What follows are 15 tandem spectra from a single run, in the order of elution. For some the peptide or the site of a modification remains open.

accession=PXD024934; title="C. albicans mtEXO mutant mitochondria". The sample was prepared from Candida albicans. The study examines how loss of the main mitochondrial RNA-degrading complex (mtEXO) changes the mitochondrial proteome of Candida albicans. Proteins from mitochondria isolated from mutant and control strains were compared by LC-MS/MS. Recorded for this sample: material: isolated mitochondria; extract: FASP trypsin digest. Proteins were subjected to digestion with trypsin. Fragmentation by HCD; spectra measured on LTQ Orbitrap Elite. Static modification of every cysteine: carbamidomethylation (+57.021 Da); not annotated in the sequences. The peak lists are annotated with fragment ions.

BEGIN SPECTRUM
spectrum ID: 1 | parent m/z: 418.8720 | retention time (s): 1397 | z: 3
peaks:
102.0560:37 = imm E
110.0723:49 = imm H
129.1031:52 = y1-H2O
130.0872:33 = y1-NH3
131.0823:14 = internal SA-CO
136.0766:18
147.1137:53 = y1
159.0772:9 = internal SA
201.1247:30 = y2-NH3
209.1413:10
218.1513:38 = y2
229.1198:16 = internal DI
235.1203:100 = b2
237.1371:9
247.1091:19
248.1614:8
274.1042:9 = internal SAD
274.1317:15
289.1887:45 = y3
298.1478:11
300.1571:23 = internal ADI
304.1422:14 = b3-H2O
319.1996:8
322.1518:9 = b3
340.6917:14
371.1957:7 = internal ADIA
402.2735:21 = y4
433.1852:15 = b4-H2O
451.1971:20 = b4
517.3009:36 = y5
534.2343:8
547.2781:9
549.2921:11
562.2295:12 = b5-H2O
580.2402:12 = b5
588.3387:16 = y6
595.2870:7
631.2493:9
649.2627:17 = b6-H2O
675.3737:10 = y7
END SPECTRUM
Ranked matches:
  HPSEESADIAAK - firm

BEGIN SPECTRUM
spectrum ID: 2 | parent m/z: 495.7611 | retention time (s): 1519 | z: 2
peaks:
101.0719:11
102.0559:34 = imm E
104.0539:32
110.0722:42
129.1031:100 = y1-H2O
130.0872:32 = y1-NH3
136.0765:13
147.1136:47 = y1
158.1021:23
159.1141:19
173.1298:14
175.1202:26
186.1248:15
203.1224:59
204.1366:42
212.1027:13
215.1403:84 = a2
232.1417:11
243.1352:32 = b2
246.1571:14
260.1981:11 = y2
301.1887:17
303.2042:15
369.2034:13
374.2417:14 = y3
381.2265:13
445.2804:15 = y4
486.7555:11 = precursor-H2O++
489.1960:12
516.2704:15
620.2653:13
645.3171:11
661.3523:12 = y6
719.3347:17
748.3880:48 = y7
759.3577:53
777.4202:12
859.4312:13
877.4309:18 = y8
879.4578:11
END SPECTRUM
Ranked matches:
  LESSEANIK - firm

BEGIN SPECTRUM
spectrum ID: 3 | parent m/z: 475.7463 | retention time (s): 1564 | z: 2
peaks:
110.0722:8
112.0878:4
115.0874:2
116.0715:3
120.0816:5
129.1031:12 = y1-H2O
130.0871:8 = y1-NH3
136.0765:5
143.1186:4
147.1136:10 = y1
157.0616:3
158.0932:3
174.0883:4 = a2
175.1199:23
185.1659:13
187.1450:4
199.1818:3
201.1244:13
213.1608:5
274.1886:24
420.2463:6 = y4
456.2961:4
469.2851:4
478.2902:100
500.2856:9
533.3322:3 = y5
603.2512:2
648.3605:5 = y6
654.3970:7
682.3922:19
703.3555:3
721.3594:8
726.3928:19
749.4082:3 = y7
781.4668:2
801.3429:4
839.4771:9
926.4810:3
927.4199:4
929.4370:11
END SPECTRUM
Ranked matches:
  NSTDLSSVK - good

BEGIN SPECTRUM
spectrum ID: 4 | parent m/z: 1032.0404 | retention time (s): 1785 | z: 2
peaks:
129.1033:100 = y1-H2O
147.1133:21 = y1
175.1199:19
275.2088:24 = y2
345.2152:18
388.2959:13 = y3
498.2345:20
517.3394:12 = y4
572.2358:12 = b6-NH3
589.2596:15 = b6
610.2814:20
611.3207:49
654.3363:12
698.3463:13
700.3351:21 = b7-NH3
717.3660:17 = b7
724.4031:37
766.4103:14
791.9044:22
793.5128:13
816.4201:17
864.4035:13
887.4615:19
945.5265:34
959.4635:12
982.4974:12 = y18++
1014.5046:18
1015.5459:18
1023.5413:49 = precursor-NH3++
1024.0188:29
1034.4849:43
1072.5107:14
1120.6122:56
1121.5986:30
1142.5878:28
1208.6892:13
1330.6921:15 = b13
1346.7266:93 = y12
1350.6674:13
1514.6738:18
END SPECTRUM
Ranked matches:
  VSSSNNKPTSNLTSEEIKK - good

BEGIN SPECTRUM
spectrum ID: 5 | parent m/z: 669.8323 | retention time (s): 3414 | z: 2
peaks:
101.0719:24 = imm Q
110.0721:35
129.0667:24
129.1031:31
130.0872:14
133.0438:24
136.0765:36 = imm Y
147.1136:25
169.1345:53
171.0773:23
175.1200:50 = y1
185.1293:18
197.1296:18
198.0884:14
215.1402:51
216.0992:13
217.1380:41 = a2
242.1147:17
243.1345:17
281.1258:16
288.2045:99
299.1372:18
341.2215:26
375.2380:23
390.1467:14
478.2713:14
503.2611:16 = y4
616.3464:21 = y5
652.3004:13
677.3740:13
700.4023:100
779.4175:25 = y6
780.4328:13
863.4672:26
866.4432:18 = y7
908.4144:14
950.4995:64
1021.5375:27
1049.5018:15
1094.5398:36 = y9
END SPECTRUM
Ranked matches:
  LMNNSYLEQAR - firm

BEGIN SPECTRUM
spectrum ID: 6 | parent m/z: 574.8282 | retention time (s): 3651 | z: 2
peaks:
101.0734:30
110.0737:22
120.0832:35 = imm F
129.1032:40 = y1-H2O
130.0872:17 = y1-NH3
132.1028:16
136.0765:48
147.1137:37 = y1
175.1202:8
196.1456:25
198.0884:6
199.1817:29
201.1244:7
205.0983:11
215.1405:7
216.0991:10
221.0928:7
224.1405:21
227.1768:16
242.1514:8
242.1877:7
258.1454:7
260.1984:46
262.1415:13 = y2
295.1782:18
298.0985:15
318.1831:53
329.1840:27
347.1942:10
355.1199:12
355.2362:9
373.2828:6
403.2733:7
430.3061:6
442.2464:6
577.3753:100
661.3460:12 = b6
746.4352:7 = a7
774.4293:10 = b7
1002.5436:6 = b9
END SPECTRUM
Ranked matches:
  RGAFTQLLDK - good

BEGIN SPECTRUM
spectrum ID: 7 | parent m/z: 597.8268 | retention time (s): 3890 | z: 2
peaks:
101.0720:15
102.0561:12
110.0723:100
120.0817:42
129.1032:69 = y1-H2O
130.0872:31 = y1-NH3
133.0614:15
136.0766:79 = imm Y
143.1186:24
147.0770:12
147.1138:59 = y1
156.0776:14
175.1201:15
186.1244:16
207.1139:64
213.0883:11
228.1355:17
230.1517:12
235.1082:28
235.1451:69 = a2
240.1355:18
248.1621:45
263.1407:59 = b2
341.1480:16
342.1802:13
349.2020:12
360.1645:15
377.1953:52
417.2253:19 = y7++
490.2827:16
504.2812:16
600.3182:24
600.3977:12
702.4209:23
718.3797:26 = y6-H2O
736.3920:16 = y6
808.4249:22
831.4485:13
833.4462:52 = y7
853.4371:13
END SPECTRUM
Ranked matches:
  VYVPPDYTIK - good

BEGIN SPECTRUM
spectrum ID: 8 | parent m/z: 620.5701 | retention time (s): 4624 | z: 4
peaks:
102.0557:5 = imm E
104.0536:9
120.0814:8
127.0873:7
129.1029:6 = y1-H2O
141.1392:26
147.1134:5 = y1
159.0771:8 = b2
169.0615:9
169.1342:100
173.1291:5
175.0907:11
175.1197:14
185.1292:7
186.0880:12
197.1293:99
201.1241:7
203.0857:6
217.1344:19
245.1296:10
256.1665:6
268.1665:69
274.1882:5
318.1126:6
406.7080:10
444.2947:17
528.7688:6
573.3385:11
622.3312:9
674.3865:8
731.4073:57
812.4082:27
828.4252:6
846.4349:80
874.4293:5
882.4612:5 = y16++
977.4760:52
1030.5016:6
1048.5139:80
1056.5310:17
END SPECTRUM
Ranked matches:
  TGETDLVSEQVSHHPPVTAYAIK - tentative

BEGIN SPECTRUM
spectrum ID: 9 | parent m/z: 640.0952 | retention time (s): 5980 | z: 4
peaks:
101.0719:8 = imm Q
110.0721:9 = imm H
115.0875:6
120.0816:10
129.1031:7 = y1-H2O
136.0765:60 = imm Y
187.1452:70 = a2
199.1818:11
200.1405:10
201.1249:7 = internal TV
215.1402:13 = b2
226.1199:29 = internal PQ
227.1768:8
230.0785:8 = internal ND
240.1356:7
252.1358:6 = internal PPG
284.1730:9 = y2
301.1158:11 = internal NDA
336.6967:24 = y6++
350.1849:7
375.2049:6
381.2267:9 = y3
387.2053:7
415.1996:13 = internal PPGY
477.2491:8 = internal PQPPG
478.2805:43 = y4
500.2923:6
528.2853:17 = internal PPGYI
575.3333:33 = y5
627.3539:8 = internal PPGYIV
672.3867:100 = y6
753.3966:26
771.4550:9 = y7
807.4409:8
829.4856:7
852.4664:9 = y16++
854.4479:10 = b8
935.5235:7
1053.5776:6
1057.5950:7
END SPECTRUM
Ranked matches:
  TIPQPPGYIVGTVNDAYVPPPPHK - good

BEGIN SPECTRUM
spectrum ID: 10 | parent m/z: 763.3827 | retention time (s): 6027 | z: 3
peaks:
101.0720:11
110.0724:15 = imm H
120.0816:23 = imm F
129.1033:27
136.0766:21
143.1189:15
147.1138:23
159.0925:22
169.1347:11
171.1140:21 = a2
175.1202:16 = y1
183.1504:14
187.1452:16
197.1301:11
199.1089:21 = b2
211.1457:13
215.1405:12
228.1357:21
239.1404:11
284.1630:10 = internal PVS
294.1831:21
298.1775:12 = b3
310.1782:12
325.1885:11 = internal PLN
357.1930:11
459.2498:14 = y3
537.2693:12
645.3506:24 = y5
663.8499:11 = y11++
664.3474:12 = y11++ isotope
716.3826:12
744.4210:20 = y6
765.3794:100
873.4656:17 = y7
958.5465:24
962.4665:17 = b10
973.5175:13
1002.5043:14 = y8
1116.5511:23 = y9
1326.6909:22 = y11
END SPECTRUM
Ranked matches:
  TPVSFSGTNAPLNEEVSVHFR - firm

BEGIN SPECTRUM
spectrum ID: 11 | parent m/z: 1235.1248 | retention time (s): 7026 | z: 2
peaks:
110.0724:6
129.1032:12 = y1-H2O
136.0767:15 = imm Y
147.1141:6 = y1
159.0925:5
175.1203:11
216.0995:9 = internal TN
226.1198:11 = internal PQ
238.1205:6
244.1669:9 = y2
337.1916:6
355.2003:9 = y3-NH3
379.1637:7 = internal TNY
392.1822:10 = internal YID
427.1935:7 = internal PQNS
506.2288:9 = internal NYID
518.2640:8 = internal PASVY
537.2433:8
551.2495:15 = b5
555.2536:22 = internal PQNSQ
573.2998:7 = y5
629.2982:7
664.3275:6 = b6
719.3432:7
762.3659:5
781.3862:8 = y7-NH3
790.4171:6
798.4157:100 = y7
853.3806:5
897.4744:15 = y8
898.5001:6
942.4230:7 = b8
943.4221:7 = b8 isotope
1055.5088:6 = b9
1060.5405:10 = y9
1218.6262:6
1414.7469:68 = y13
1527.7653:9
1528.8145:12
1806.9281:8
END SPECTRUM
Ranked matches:
  ATTNYIDYLPASVYVPQNSQPK - good

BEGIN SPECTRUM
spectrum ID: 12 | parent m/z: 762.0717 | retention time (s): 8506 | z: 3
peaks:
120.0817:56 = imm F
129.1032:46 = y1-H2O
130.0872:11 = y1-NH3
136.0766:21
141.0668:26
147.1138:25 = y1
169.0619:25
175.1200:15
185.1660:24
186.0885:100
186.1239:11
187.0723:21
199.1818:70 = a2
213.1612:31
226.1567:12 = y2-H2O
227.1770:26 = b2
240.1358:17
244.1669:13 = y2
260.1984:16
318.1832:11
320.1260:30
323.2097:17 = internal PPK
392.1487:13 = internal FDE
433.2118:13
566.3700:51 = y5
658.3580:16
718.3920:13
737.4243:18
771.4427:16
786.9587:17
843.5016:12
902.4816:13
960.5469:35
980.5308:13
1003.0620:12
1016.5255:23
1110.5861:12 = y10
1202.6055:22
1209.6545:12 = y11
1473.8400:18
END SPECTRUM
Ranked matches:
  IIFDELCALVDSNVEPPKPK - good

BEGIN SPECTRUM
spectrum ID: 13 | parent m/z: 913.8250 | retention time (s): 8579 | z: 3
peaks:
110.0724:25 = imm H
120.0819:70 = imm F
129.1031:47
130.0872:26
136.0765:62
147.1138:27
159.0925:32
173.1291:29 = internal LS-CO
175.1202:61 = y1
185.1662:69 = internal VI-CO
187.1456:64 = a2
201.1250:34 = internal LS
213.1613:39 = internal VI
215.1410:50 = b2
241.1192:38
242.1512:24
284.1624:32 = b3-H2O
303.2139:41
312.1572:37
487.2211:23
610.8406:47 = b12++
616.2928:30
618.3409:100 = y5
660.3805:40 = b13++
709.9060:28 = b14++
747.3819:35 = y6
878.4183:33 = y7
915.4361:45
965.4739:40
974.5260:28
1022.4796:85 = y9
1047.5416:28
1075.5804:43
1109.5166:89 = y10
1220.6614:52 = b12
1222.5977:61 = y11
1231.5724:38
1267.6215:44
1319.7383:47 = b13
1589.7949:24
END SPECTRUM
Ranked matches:
  TLSVIANSHSPIVVVLSGSMEPAFQR - good

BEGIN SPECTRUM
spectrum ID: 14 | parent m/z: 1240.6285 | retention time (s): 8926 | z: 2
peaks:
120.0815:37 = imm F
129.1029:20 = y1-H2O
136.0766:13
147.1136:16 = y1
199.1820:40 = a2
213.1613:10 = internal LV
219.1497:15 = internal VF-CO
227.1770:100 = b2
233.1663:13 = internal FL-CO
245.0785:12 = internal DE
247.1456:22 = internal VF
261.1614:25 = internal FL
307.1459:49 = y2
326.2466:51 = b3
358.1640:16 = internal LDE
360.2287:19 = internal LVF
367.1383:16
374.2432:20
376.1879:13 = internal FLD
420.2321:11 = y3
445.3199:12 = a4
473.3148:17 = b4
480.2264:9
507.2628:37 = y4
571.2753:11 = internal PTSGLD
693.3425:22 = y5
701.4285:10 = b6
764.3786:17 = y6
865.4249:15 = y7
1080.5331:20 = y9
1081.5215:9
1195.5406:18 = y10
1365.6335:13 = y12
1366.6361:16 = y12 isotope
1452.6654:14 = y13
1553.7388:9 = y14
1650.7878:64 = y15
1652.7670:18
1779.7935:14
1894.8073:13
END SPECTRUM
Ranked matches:
  LLVFLDEPTSGLDSQTAWSICK - firm

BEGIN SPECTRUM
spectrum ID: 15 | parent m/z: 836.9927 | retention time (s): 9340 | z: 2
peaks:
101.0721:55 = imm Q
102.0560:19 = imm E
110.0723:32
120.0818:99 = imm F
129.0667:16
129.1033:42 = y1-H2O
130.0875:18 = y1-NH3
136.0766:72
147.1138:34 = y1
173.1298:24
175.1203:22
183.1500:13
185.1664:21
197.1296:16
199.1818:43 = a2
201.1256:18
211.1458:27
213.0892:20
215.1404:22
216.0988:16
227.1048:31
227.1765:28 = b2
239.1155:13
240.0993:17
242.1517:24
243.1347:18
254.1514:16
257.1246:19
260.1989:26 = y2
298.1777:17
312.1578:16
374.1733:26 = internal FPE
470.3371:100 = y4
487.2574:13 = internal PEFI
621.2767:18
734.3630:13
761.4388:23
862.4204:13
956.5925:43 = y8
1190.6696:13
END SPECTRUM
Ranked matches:
  LLQQSFPEFIPLLK - good